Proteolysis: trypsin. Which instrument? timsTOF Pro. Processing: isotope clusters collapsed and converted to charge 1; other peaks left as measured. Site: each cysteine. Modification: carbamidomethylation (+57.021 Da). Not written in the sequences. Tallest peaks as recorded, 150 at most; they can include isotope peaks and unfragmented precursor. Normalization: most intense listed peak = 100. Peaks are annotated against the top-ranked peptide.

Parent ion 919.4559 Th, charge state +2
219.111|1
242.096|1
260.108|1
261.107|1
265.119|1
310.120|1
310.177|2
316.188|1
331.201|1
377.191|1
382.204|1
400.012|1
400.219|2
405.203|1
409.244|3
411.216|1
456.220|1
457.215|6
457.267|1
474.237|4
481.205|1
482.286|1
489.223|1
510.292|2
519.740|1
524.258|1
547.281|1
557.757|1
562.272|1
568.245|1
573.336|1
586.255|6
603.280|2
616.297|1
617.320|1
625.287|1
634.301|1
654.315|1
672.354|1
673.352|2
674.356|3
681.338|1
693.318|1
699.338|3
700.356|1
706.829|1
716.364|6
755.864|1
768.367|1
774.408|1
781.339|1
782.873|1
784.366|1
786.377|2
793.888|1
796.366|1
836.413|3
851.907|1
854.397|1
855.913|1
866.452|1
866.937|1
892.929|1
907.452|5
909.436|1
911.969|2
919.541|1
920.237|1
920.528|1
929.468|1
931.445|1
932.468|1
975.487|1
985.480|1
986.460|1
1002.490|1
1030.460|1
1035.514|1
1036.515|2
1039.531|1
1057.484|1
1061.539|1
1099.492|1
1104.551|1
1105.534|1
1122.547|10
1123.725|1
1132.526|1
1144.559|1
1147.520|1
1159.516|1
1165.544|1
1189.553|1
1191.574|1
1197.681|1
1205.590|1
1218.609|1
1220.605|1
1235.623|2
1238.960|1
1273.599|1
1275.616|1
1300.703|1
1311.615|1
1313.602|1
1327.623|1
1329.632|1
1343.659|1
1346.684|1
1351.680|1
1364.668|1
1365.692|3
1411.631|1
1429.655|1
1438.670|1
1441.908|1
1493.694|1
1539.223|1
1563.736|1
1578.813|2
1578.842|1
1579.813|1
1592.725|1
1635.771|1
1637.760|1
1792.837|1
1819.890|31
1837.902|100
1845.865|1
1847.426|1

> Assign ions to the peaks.
  310.18 y2 +YK
  409.24 y3 +V
  510.29 y4 +T
  673.35 y5 +Y
  836.41 y6 +Y
  907.45 y7 +A
  1035.51 y8 +Q
  1122.55 y9 +S
  1235.62 y10 +I
  1364.67 y11 +E
  1578.81 y12 +K(hib)
  260.11 b2 +QM
  474.24 b3 +K(hib)
  603.28 b4 +E
  716.36 b5 +I
  931.45 b7 +SQ
  1002.49 b8 +A
  1165.54 b9 +Y
  1429.66 b11 +YT
  1104.55 y9-H2O
  1105.53 y9-NH3
  1218.61 y10-NH3
  242.10 b2-H2O
  456.22 b3-H2O
  457.22 b3-NH3
  586.26 b4-NH3
  699.34 b5-NH3
  786.38 b6-NH3
  985.48 b8-NH3
  706.83 b11-NH3^2
  755.86 b12-H2O^2
  1837.90 p
  400.22 internal ISQA
  457.27 internal K(hib)EI
  1579.81 y12 iso1

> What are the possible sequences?
QMK(hib)EISQAYYTVYK [very likely]

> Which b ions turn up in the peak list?
b2, b3, b4, b5, b7, b8, b9 and b11.